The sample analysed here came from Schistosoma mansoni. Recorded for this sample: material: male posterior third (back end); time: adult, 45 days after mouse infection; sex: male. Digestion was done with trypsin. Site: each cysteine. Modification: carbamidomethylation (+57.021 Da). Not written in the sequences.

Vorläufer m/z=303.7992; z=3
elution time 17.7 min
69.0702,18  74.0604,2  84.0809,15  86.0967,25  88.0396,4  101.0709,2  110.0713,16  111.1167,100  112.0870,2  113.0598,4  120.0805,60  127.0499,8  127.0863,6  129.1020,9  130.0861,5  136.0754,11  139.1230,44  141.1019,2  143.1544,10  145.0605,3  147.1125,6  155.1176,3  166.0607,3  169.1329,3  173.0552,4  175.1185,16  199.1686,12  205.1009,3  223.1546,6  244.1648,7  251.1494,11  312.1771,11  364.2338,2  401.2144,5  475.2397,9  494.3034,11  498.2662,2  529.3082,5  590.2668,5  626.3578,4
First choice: FGDDYHR 99%
Modified residues: none
Molecular formula: C40H52N12O13
Calculated monoisotopic mass: 908.3777 Da
Error: -2.1 ppm
Intensity explained: 28%
Bond coverage: 4 of 6
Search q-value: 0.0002
Protein: Beta-hexosaminidase (G4VHP9)
Position in protein: 342-348
Neutral mass: 908.376 Da
Fragment annotation:
- immonium F, 120.0805
- y1, 175.1185
- immonium H, 110.0713
- immonium Y, 136.0754
- y2, 312.1771
- y3, 475.2397
- y4, 590.2668
- immonium D, 88.0396
- immonium R-NH3, 112.0870